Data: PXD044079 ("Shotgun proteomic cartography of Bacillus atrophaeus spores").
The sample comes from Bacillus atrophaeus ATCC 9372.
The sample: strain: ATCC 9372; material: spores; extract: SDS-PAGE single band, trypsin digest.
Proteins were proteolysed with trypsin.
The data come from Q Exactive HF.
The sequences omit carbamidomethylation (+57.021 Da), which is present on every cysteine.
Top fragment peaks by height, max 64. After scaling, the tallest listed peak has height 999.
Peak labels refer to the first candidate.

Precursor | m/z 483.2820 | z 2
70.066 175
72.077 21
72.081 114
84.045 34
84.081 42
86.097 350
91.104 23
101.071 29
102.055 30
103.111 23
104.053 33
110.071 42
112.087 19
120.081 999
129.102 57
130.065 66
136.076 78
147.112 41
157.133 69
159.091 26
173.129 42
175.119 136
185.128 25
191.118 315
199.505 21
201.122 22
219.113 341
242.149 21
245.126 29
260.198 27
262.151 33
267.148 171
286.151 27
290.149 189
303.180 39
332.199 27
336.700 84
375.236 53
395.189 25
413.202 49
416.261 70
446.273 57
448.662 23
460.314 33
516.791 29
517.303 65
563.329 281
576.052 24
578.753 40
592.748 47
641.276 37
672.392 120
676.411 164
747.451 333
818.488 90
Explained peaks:
175.119 y1
303.180 y2
416.261 y3
563.329 y4
676.411 y5
747.451 y6
818.488 y7
219.113 b2
290.149 b3
286.151 y2-NH3
191.118 a2
157.133 AL-CO internal
185.128 AL internal
242.149 LQ internal
332.199 ALF internal
84.045 imm. Q-NH3
86.097 imm. L/I
101.071 imm. Q
112.087 imm. R-NH3
120.081 imm. F
Candidate peptides: {"FAALFLQR": "99%"}
Modified residues: none
Calculated monoisotopic mass: 964.5494 Da
Intensity explained: 66%
Cleavages seen: 7 of 7
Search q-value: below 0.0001
Observed mass: 964.549 Da
Order taken from the database: none